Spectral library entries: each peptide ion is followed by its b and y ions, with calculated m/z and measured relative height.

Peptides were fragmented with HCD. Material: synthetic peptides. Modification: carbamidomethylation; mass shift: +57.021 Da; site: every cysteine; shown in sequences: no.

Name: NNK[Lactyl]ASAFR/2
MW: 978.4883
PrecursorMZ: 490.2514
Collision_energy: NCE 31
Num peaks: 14
175.1190 385 y1
229.0931 191 b2
322.1874 95 y2
376.2085 72 y6(2+)
393.2245 113 y3
403.1956 7 b7(2+)
429.2092 289 b3
433.2299 83 y7(2+)
480.2565 568 y4
500.2463 20 b4
551.2936 999 y5
658.3155 7 b6
751.4097 349 y6
865.4526 47 y7

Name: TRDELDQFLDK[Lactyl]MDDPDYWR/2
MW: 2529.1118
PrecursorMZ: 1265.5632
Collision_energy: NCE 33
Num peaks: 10
175.1190 212 y1
373.1830 55 b3
502.2256 64 b4
524.2616 423 y3
730.3366 264 b6
736.3413 999 y5
851.3682 130 y6
1233.5746 171 b10
1297.5518 83 y9
1794.7850 113 b14

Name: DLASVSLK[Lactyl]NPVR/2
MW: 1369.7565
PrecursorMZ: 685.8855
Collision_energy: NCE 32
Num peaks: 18
175.1190 121 y1
229.1183 303 b2
274.1874 5 y2
300.1554 152 b3
371.2401 121 y3
387.1874 52 b4
399.7452 2 y6(2+)
485.2831 116 y4
492.7955 2 y8(2+)
628.3721 2 y11(2+)
685.3992 999 y5
686.3719 631 b7
798.4832 70 y6
885.5153 417 y7
984.5837 107 y8
1071.6157 146 y9
1142.6528 78 y10
1196.6521 1 b11